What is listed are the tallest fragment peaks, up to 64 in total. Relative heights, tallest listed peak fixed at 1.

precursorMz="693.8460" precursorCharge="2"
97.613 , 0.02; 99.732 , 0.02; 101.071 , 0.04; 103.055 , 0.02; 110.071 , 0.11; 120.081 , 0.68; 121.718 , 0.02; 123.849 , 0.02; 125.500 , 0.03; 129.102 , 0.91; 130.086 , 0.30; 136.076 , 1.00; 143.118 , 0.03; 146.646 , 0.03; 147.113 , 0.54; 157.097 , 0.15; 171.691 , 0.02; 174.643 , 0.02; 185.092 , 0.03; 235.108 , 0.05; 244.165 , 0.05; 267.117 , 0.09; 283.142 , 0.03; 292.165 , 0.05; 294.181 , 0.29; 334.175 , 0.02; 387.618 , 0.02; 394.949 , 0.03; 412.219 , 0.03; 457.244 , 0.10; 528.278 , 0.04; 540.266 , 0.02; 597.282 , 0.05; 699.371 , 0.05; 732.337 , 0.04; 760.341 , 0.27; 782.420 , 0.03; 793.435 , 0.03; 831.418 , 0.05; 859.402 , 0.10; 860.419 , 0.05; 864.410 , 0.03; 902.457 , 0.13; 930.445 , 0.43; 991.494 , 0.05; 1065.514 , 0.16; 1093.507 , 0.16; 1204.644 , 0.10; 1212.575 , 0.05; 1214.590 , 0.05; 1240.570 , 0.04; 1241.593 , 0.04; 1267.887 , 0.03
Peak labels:
| m/z | ion |
|---|---|
| 147.113 | y1 |
| 294.181 | y2 |
| 457.244 | y3 |
| 528.278 | y4 |
| 597.282 | b4 |
| 760.341 | b5 |
| 859.402 | b6 |
| 930.445 | b7 |
| 1093.507 | b8 |
| 1240.570 | b9 |
| 129.102 | y1-H2O |
| 130.086 | y1-NH3 |
| 831.418 | a6 |
| 1065.514 | a8 |
| 1212.575 | a9 |
| 235.108 | int AY |
| 334.175 | int YVA |
| 120.081 | imm F |
| 136.076 | imm Y |
Peptide: (cam)-RGYYYVAYFK (speculative)
Precursor neutral mass: 1385.677 Da

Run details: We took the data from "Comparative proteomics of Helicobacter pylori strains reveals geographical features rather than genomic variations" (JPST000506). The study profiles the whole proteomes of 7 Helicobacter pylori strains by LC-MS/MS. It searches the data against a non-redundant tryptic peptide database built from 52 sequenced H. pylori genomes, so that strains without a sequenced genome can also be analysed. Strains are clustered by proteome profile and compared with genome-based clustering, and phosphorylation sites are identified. Sample conditions: organism: Helicobacter pylori. Peptides were generated by digestion with trypsin.